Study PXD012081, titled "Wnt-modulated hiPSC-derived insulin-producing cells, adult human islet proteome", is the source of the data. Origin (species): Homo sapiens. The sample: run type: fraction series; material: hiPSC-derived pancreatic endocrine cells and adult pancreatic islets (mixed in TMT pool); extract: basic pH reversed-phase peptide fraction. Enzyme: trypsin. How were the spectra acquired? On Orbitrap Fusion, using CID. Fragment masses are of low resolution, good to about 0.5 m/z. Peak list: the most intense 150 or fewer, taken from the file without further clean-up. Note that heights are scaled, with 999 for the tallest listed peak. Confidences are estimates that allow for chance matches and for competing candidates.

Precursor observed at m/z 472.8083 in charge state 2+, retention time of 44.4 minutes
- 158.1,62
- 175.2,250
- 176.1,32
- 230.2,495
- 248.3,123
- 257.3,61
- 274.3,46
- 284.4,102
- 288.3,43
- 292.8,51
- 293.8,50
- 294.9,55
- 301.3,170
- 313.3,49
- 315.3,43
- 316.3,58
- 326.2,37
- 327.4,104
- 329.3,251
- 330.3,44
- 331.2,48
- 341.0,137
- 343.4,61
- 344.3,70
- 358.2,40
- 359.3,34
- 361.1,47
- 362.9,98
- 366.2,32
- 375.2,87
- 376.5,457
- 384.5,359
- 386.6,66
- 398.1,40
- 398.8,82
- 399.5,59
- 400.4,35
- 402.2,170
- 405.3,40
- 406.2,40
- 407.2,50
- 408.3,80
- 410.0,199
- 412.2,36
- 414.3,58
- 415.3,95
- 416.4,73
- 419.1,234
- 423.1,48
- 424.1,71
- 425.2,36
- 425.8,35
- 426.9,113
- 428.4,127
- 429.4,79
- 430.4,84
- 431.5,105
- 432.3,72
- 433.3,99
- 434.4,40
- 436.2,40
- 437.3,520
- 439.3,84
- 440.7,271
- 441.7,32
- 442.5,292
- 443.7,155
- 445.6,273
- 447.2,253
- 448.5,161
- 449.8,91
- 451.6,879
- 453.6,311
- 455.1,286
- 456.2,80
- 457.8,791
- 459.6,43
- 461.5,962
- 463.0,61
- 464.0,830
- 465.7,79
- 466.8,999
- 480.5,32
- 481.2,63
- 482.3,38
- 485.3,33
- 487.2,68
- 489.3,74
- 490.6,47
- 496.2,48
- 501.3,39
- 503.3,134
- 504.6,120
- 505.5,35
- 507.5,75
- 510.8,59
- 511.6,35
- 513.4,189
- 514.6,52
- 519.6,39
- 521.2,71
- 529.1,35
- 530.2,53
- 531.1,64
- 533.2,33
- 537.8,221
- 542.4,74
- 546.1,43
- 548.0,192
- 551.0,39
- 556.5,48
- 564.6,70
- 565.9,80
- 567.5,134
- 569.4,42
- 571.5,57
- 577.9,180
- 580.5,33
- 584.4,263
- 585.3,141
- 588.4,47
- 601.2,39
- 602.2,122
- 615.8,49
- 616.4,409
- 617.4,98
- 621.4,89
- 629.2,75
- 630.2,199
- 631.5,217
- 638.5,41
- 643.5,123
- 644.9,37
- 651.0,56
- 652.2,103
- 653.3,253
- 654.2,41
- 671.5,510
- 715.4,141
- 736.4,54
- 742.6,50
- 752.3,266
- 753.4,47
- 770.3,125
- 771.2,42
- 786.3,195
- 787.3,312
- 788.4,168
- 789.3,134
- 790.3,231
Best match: [TMT6plex]-VLAASVR [highly likely, 95%]
Calculated mass: 943.6018 Da
Mass error: +0.3 ppm
Matched intensity: 17%
Cleavages seen: 6 of 6
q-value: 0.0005
From protein: Zinc finger protein 787 (ZNF787, Q6DD87)
Location: 212-218
Species: Homo sapiens
Residues the ladder does not order: none
Marked peaks: 464.0 -> precursor-H2O++, 671.5 -> b5+, 616.4 -> y6+, 442.5 -> b2+, 584.4 -> b4+, 329.3 -> b1+, 175.2 -> y1+, 513.4 -> b3+, 301.3 -> a1+, 503.3 -> y5+, 617.4 -> y6+ M+1, 415.3 -> y4-NH3+, 274.3 -> y2+